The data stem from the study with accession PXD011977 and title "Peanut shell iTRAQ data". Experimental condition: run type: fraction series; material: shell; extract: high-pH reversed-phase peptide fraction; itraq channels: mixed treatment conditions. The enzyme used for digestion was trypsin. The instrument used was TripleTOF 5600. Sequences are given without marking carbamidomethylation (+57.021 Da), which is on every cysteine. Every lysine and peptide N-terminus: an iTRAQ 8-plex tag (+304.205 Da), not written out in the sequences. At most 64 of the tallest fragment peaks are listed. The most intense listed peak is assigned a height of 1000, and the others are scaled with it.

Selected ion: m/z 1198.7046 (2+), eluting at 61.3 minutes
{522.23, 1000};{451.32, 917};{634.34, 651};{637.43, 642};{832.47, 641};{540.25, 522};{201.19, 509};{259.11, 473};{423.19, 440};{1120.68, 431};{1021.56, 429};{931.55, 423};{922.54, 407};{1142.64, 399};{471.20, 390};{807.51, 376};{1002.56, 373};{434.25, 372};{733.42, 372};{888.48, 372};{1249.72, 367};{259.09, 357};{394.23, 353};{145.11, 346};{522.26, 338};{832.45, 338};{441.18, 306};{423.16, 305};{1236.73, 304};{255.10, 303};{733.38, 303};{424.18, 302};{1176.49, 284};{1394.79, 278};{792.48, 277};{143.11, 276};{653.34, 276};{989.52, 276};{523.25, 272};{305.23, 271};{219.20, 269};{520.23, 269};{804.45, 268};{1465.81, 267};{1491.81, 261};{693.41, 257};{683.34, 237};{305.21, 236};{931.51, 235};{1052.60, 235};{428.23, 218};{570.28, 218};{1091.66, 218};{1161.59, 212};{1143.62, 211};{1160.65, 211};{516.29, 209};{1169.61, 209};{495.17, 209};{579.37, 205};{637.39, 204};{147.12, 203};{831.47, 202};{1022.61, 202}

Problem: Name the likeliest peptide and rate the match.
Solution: EAEVVVASALAFLVNQK
How sure: very strong

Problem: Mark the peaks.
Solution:
305.21 whole tag
434.25 b1
451.32 y1
579.37 y2
634.34 b3
693.41 y3
733.42 y11^2+
792.48 y4
832.47 b5
931.55 b6
1002.56 b7
1142.64 b9-H2O
1160.65 b9
1236.73 y8
1394.79 y10
1491.81 b12

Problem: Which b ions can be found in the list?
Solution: b1, b3, b5, b6, b7, b9 and b12.

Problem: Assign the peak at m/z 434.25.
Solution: The annotation at m/z 434.25 is b1, which stands for the first residue (E), charge 1+.